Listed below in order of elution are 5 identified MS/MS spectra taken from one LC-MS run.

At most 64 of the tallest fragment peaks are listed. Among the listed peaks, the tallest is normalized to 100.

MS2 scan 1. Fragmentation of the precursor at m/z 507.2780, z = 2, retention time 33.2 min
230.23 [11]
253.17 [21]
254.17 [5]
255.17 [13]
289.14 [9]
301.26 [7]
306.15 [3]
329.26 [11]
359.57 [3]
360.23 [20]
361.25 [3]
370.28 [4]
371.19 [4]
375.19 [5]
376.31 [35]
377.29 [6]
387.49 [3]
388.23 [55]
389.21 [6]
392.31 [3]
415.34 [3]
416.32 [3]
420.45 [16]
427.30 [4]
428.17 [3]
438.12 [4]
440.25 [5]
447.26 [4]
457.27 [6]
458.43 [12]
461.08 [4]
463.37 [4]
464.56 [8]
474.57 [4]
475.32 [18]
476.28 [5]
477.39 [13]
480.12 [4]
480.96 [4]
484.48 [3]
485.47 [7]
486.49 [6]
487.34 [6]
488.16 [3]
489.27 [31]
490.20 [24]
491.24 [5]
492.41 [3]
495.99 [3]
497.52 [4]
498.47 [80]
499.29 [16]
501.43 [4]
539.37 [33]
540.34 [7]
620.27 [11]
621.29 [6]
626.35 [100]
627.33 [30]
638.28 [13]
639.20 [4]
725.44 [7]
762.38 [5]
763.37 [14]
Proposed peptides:
* SSNVSYK(tmt) (0.99)
Modified residues: a TMT 6/10/11-plex tag on K7
Formula: C41[13C]4H73N10[15N]O15
Source protein: Cation-independent mannose-6-phosphate receptor (IGF2R, P11717)
Peak assignments:
230.23 [11] (none)
253.17 [21] (none)
254.17 [5] (none)
255.17 [13] (none)
289.14 [9] (b3)
301.26 [7] (none)
306.15 [3] (none)
329.26 [11] (none)
359.57 [3] (none)
360.23 [20] (a4)
361.25 [3] (none)
370.28 [4] (b4-H2O)
371.19 [4] (b4-NH3)
375.19 [5] (none)
376.31 [35] (y1)
377.29 [6] (y1 iso1)
387.49 [3] (none)
388.23 [55] (b4)
389.21 [6] (b4 iso1)
392.31 [3] (none)
415.34 [3] (none)
416.32 [3] (none)
420.45 [16] (y5++)
427.30 [4] (none)
428.17 [3] (none)
438.12 [4] (none)
440.25 [5] (none)
447.26 [4] (a5)
457.27 [6] (b5-H2O)
458.43 [12] (none)
461.08 [4] (none)
463.37 [4] (none)
464.56 [8] (none)
474.57 [4] (none)
475.32 [18] (b5)
476.28 [5] (b5 iso1)
477.39 [13] (none)
480.12 [4] (none)
480.96 [4] (none)
484.48 [3] (none)
485.47 [7] (none)
486.49 [6] (none)
487.34 [6] (none)
488.16 [3] (none)
489.27 [31] (none)
490.20 [24] (none)
491.24 [5] (none)
492.41 [3] (none)
495.99 [3] (none)
497.52 [4] (none)
498.47 [80] (precursor-H2O++)
499.29 [16] (none)
501.43 [4] (none)
539.37 [33] (y2)
540.34 [7] (y2 iso1)
620.27 [11] (b6-H2O)
621.29 [6] (none)
626.35 [100] (y3)
627.33 [30] (y3 iso1)
638.28 [13] (b6)
639.20 [4] (b6 iso1)
725.44 [7] (y4)
762.38 [5] (none)
763.37 [14] (none)

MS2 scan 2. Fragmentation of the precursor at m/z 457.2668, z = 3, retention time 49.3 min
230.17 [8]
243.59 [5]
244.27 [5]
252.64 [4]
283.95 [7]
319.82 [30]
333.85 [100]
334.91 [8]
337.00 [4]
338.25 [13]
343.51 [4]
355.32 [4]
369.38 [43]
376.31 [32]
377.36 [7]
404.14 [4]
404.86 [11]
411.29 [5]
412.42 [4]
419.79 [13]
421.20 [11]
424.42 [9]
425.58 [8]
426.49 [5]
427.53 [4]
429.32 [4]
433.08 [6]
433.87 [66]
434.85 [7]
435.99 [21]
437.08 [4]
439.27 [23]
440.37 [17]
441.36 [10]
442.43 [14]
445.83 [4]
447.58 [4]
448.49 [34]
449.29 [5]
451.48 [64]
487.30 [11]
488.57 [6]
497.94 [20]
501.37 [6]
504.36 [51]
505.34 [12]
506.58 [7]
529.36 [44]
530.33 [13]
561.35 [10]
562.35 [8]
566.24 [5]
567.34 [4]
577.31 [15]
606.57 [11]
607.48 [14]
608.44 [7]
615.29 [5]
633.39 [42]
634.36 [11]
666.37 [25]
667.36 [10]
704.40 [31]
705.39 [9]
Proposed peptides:
* (tmt)-EGIHAQ(deam)QK(tmt) (0.85)
* (tmt)-EGIHAQQ(deam)K(tmt) (0.15)
Too few site-determining ions to place the modification firmly.
Modified residues: a TMT 6/10/11-plex tag on the N-terminus, deamidation on Q6 and a TMT 6/10/11-plex tag on K8
Formula: C54[13C]8H102N14[15N]2O18
Source protein: Alpha-S1-casein (CSN1S1, P02662)
Peak assignments (top candidate):
230.17 [8] (none)
243.59 [5] (none)
244.27 [5] (none)
252.64 [4] (none)
283.95 [7] (none)
319.82 [30] (none)
333.85 [100] (b4++)
334.91 [8] (none)
337.00 [4] (none)
338.25 [13] (none)
343.51 [4] (none)
355.32 [4] (none)
369.38 [43] (b5++)
376.31 [32] (y1)
377.36 [7] (y1 iso1)
404.14 [4] (none)
404.86 [11] (none)
411.29 [5] (none)
412.42 [4] (none)
419.79 [13] (none)
421.20 [11] (y5++)
424.42 [9] (none)
425.58 [8] (none)
426.49 [5] (none)
427.53 [4] (none)
429.32 [4] (none)
433.08 [6] (none)
433.87 [66] (b6++)
434.85 [7] (none)
435.99 [21] (none)
437.08 [4] (none)
439.27 [23] (none)
440.37 [17] (none)
441.36 [10] (none)
442.43 [14] (none)
445.83 [4] (none)
447.58 [4] (none)
448.49 [34] (none)
449.29 [5] (none)
451.48 [64] (precursor-H2O+++)
487.30 [11] (y2-NH3)
488.57 [6] (none)
497.94 [20] (b7++)
501.37 [6] (a3)
504.36 [51] (y2)
505.34 [12] (y2 iso1)
506.58 [7] (none)
529.36 [44] (b3)
530.33 [13] (b3 iso1)
561.35 [10] (none)
562.35 [8] (none)
566.24 [5] (none)
567.34 [4] (none)
577.31 [15] (none)
606.57 [11] (none)
607.48 [14] (none)
608.44 [7] (none)
615.29 [5] (none)
633.39 [42] (y3)
634.36 [11] (y3 iso1)
666.37 [25] (b4)
667.36 [10] (b4 iso1)
704.40 [31] (y4)
705.39 [9] (y4 iso1)

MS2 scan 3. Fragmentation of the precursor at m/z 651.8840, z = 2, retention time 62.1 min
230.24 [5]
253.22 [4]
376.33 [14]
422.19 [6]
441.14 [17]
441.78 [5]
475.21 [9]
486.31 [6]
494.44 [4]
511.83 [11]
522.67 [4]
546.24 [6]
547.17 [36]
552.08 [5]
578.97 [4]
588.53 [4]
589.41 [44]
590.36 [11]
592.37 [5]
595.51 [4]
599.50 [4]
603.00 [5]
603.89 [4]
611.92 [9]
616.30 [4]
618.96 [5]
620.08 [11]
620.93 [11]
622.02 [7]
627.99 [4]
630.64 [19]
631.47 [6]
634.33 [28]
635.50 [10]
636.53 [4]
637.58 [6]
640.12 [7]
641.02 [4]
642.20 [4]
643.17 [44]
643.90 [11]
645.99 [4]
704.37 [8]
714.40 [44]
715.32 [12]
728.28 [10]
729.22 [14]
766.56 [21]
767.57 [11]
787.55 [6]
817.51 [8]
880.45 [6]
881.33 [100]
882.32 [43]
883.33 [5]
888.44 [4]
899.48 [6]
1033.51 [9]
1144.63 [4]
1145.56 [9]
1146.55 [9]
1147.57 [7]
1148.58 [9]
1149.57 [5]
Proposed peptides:
* LRSEIDNVK(tmt) (0.99)
Modified residues: a TMT 6/10/11-plex tag on K9
Formula: C53[13C]4H100N15[15N]O18
Source protein: Keratin, type II cytoskeletal 1 (KRT1, P04264)
Peak assignments:
230.24 [5] (none)
253.22 [4] (b2-NH3)
376.33 [14] (y1)
422.19 [6] (none)
441.14 [17] (none)
441.78 [5] (none)
475.21 [9] (y2)
486.31 [6] (b4)
494.44 [4] (none)
511.83 [11] (none)
522.67 [4] (none)
546.24 [6] (none)
547.17 [36] (none)
552.08 [5] (none)
578.97 [4] (none)
588.53 [4] (none)
589.41 [44] (y3)
590.36 [11] (y3 iso1)
592.37 [5] (none)
595.51 [4] (y8++)
599.50 [4] (b5)
603.00 [5] (none)
603.89 [4] (none)
611.92 [9] (none)
616.30 [4] (none)
618.96 [5] (none)
620.08 [11] (none)
620.93 [11] (none)
622.02 [7] (none)
627.99 [4] (none)
630.64 [19] (none)
631.47 [6] (none)
634.33 [28] (none)
635.50 [10] (none)
636.53 [4] (none)
637.58 [6] (none)
640.12 [7] (none)
641.02 [4] (none)
642.20 [4] (none)
643.17 [44] (precursor-H2O++)
643.90 [11] (none)
645.99 [4] (none)
704.37 [8] (y4)
714.40 [44] (b6)
715.32 [12] (b6 iso1)
728.28 [10] (none)
729.22 [14] (none)
766.56 [21] (none)
767.57 [11] (none)
787.55 [6] (none)
817.51 [8] (y5)
880.45 [6] (none)
881.33 [100] (none)
882.32 [43] (none)
883.33 [5] (none)
888.44 [4] (none)
899.48 [6] (a8)
1033.51 [9] (y7)
1144.63 [4] (none)
1145.56 [9] (none)
1146.55 [9] (none)
1147.57 [7] (none)
1148.58 [9] (none)
1149.57 [5] (none)

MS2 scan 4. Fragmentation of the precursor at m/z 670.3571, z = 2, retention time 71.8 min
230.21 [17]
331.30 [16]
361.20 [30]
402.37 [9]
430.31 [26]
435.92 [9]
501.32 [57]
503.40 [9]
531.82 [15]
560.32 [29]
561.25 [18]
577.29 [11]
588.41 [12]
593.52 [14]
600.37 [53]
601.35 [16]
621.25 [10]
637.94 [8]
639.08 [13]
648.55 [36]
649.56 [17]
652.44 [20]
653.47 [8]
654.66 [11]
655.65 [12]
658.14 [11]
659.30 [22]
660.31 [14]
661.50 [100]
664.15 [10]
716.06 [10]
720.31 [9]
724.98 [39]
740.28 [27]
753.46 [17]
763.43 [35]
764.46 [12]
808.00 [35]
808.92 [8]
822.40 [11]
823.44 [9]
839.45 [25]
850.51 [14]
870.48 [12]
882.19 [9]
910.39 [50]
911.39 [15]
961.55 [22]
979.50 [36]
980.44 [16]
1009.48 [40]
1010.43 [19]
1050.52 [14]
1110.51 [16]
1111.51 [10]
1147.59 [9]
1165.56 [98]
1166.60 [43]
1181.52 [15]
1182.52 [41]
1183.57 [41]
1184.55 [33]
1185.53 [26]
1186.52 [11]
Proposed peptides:
* (tmt)-TVAVYSEADR (0.99)
Modified residues: a TMT 6/10/11-plex tag on the N-terminus
Formula: C55[13C]4H95N14[15N]O20
Source protein: Methylcrotonoyl-CoA carboxylase subunit alpha, mitochondrial (MCCC1, Q96RQ3)
Specificity: one end was not made by the enzyme
Peak assignments:
230.21 [17] (none)
331.30 [16] (b1)
361.20 [30] (y3)
402.37 [9] (a2)
430.31 [26] (b2)
435.92 [9] (none)
501.32 [57] (b3)
503.40 [9] (none)
531.82 [15] (none)
560.32 [29] (none)
561.25 [18] (none)
577.29 [11] (y5)
588.41 [12] (none)
593.52 [14] (none)
600.37 [53] (b4)
601.35 [16] (b4 iso1)
621.25 [10] (none)
637.94 [8] (none)
639.08 [13] (none)
648.55 [36] (none)
649.56 [17] (none)
652.44 [20] (none)
653.47 [8] (none)
654.66 [11] (none)
655.65 [12] (none)
658.14 [11] (none)
659.30 [22] (none)
660.31 [14] (none)
661.50 [100] (precursor-H2O++)
664.15 [10] (none)
716.06 [10] (none)
720.31 [9] (none)
724.98 [39] (none)
740.28 [27] (y6)
753.46 [17] (none)
763.43 [35] (b5)
764.46 [12] (b5 iso1)
808.00 [35] (none)
808.92 [8] (none)
822.40 [11] (none)
823.44 [9] (none)
839.45 [25] (y7)
850.51 [14] (b6)
870.48 [12] (none)
882.19 [9] (none)
910.39 [50] (y8)
911.39 [15] (y8 iso1)
961.55 [22] (b7-H2O)
979.50 [36] (b7)
980.44 [16] (b7 iso1)
1009.48 [40] (y9)
1010.43 [19] (y9 iso1)
1050.52 [14] (b8)
1110.51 [16] (none)
1111.51 [10] (none)
1147.59 [9] (b9-H2O)
1165.56 [98] (b9)
1166.60 [43] (b9 iso1)
1181.52 [15] (none)
1182.52 [41] (none)
1183.57 [41] (none)
1184.55 [33] (none)
1185.53 [26] (none)
1186.52 [11] (none)

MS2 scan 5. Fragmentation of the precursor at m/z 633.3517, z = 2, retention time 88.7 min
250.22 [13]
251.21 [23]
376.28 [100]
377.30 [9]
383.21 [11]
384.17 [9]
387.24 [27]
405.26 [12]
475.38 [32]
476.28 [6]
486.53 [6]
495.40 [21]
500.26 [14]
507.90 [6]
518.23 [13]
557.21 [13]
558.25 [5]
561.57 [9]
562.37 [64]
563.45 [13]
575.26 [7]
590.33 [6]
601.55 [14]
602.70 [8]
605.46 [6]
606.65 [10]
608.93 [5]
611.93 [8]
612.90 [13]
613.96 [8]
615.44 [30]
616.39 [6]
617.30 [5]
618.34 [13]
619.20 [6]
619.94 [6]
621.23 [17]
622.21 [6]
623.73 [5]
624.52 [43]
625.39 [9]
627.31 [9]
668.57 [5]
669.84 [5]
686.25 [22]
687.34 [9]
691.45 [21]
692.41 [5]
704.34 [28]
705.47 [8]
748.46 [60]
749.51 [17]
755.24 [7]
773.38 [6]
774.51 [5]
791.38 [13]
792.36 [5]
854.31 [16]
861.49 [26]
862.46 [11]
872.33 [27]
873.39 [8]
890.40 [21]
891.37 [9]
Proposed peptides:
* EFQLGESVK(tmt) (0.99)
Modified residues: a TMT 6/10/11-plex tag on K9
Formula: C54[13C]4H93N12[15N]O18
Peak assignments:
250.22 [13] (none)
251.21 [23] (none)
376.28 [100] (y1)
377.30 [9] (y1 iso1)
383.21 [11] (none)
384.17 [9] (none)
387.24 [27] (b3-H2O)
405.26 [12] (b3)
475.38 [32] (y2)
476.28 [6] (y2 iso1)
486.53 [6] (none)
495.40 [21] (y7++)
500.26 [14] (b4-H2O)
507.90 [6] (none)
518.23 [13] (b4)
557.21 [13] (b5-H2O)
558.25 [5] (none)
561.57 [9] (none)
562.37 [64] (y3)
563.45 [13] (y3 iso1)
575.26 [7] (b5)
590.33 [6] (none)
601.55 [14] (none)
602.70 [8] (none)
605.46 [6] (none)
606.65 [10] (none)
608.93 [5] (none)
611.93 [8] (none)
612.90 [13] (none)
613.96 [8] (none)
615.44 [30] (none)
616.39 [6] (none)
617.30 [5] (none)
618.34 [13] (none)
619.20 [6] (none)
619.94 [6] (none)
621.23 [17] (none)
622.21 [6] (none)
623.73 [5] (none)
624.52 [43] (precursor-H2O++)
625.39 [9] (none)
627.31 [9] (none)
668.57 [5] (none)
669.84 [5] (none)
686.25 [22] (b6-H2O)
687.34 [9] (none)
691.45 [21] (y4)
692.41 [5] (y4 iso1)
704.34 [28] (b6)
705.47 [8] (b6 iso1)
748.46 [60] (y5)
749.51 [17] (y5 iso1)
755.24 [7] (none)
773.38 [6] (b7-H2O)
774.51 [5] (none)
791.38 [13] (b7)
792.36 [5] (b7 iso1)
854.31 [16] (none)
861.49 [26] (y6)
862.46 [11] (y6 iso1)
872.33 [27] (b8-H2O)
873.39 [8] (none)
890.40 [21] (b8)
891.37 [9] (b8 iso1)

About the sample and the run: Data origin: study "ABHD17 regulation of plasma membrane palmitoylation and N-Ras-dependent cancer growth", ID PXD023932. The sample derives from Homo sapiens. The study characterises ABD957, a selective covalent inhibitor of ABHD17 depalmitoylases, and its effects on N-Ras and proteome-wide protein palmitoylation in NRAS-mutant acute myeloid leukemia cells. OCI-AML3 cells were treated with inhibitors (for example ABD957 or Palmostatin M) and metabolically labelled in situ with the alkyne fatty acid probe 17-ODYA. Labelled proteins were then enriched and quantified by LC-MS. Sample conditions: strain: OCI-AML3; material: cells. The enzyme used for digestion was trypsin. Precursors were fragmented using CID. Fragment masses are of low resolution, good to about 0.5 m/z.